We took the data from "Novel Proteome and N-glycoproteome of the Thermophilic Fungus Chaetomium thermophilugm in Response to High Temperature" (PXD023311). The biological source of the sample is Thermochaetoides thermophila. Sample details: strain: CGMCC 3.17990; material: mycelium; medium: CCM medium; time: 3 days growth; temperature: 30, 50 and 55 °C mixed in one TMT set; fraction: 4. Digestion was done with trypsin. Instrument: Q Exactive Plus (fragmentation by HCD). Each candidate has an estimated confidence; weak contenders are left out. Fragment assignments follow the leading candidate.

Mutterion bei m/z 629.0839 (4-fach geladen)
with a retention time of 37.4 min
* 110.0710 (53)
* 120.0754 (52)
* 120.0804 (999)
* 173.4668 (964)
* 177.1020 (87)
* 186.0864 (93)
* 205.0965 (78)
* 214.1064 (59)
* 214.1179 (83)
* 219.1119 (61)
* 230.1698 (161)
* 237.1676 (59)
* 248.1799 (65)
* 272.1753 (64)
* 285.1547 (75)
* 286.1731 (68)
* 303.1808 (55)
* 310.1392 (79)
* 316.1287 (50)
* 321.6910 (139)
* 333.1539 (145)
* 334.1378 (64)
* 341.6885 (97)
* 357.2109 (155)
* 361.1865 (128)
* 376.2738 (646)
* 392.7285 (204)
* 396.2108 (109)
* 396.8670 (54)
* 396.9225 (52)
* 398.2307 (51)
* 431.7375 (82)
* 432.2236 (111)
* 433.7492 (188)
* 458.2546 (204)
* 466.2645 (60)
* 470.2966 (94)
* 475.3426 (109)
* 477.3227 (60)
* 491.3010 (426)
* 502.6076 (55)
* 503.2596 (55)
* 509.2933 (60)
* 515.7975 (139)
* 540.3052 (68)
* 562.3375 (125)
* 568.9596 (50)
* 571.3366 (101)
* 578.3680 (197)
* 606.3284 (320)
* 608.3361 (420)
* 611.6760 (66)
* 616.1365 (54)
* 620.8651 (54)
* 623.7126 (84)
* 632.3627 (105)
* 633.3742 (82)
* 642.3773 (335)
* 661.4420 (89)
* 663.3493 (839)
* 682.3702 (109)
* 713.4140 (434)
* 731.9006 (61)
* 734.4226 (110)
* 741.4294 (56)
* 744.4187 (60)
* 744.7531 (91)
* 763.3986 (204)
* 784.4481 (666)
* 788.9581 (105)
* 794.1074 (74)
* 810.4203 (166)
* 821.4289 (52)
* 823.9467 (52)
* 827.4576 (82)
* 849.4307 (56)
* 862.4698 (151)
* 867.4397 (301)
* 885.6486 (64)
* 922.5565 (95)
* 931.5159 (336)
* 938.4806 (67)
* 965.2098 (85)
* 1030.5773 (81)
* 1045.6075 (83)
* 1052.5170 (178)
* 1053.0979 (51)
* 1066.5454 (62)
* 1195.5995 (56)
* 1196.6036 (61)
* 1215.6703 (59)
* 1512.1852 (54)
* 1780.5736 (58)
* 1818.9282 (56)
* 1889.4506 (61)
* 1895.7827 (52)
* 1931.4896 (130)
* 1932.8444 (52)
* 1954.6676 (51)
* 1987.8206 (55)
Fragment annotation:
120.08  immonium F
663.35  y4
784.45  b6
376.27  y1
713.41  b5
491.30  y2
931.52  b7
642.38  b4
606.33  y3
867.44  y6
458.25  b2
1052.52  y8
810.42  y5
230.17  tag ion
333.15  int. NAF
361.19  int. FVN
432.22  int. AFVN
571.34  b3
186.09  int. NA
177.10  int. GF-28
214.12  int. VN
1030.58  b8
205.10  int. GF
285.15  int. VNA
938.48  y7
219.11  int. AF
1215.67  b10
849.43  y6-18
Putative peptide: [+229.1629]-NNLAAAFVNAFVNAGFGN[+0.9840]DK[+229.1629]
Probability correct: 99%
Other contenders: none
Modified residues: a TMT 6/10/11-plex tag on the N-terminus, deamidation on N18 and a TMT 6/10/11-plex tag on K20 | Chemical formula: C108[13C]8H175N27[15N]2O33 | Monoisotopic mass: 2512.3116 Da | Bonds covered: 16 of 19 | Species: Chaetomium thermophilum | Measured neutral mass: 2512.306 Da | Stretches of unproven order: N1-N2, N9-A10, F11-V12